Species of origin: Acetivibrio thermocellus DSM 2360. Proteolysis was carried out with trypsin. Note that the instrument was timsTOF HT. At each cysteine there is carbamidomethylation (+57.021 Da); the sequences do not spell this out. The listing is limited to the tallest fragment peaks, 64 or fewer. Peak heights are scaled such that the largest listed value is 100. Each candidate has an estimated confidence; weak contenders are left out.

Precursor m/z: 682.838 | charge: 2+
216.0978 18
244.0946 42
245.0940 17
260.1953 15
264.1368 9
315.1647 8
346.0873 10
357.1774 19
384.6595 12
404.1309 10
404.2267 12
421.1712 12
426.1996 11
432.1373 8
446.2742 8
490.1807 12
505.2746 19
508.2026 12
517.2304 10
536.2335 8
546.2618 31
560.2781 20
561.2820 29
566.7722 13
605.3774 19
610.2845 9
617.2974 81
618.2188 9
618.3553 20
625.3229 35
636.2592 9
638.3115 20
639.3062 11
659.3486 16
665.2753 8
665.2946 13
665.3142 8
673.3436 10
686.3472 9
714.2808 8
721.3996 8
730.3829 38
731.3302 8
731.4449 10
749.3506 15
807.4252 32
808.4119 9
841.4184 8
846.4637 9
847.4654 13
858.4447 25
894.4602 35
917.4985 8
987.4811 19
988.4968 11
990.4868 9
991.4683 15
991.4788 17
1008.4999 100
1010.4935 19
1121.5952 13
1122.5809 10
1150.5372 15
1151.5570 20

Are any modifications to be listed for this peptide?
Nope.

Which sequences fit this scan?
* DGAINSSDMTILK (very strong, 99%)

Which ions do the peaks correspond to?
216.0978 -> a3 | 244.0946 -> b3 | 260.1953 -> y2 | 315.1647 -> INS internal | 357.1774 -> b4 | 605.3774 -> y5 | 625.3229 -> y12++ | 807.4252 -> y7 | 894.4602 -> y8 | 990.4868 -> y9-H2O | 991.4788 -> y9-NH3 | 1008.4999 -> y9 | 1121.5952 -> y10

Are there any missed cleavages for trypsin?
Count: 0.

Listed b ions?
b3 and b4.

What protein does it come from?
Endoglucanase A (celA, A3DC29), residues 453 to 465.

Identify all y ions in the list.
y2, y5, y7, y8, y9, y10 and y12.